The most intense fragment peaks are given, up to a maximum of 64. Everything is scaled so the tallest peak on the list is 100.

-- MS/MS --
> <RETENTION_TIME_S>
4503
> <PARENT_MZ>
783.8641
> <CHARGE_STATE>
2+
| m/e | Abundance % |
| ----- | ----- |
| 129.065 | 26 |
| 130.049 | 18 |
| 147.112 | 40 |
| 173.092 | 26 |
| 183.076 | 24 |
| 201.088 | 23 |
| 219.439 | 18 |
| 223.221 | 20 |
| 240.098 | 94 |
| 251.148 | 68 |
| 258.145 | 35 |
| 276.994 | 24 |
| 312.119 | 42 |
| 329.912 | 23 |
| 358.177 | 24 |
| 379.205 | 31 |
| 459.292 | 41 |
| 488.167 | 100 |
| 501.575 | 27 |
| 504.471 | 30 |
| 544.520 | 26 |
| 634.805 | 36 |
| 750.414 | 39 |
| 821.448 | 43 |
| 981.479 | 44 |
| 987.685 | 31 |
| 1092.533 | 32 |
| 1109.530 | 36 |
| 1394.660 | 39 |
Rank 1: EAEQQC[+57.0215]AYQALQK
P(correct): 99%
Modified residues: carbamidomethylation on C6; Calculated mass: 1565.7144 Da; Precursor mass error: -0.5 ppm; Matched intensity: 37%; Backbone bonds with an ion: 7 of 12; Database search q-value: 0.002; Protein match: Ribonuclease 3 (rnc, P56118); Location: 222-234; Measured neutral mass: 1565.714 Da; Residues the ladder does not order: E1-A2, E3-Q4, Y8-Q9, A10-Q12
Matched peaks:
147.112 → y1
173.092 → a2
183.076 → b2-H2O
201.088 → b2
258.145 → y2-NH3
312.119 → b3-H2O
459.292 → y4
750.414 → y6
821.448 → y7
981.479 → y8
1109.530 → y9

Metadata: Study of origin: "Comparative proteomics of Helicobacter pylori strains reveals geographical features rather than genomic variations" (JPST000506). Experimental condition: organism: Helicobacter pylori. The protein sample was treated with trypsin for digestion.